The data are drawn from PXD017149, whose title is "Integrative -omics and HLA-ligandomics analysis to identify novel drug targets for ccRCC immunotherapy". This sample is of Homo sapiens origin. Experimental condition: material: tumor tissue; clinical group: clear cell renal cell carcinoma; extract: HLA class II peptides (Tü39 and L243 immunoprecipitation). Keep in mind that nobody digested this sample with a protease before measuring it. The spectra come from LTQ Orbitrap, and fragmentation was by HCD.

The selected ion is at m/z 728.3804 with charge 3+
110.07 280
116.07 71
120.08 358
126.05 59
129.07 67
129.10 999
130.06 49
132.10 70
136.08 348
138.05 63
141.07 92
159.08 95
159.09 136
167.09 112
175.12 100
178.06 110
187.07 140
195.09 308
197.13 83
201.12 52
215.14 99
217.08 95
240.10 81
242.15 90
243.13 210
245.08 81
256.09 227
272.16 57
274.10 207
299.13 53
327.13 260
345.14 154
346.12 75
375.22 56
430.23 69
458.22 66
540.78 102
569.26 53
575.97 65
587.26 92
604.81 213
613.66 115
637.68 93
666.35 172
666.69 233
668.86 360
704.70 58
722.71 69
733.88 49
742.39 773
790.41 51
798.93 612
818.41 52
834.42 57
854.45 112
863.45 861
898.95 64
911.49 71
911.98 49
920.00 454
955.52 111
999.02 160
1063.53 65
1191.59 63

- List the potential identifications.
  #1 ADSALEIFKQASAFSRASQR [99%]

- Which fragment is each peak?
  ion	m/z
y15++	863.45
y13++	742.39
y14++	798.93
y16++	920.00
y12++	668.86
imm F	120.08
b4-H2O+	327.13
y18+++ iso1	666.69
b3-H2O+	256.09
y11++	604.81
int LE	243.13
b3+	274.10
y18+++	666.35
y18++	999.02
b4+	345.14
b2+	187.07
y15-H2O++	854.45
y17++	955.52
y10++	540.78
y1+	175.12
int LE-CO	215.14
a2+	159.08
b6+	587.26
y16-NH3++	911.49
a5+	430.23
b5+	458.22
y10-NH3+	1063.53
y11-NH3+	1191.59
y19+++	704.70
int SAL	272.16
y7-NH3+	834.42
b6-H2O+	569.26
y14-NH3++	790.41
y13-NH3++	733.88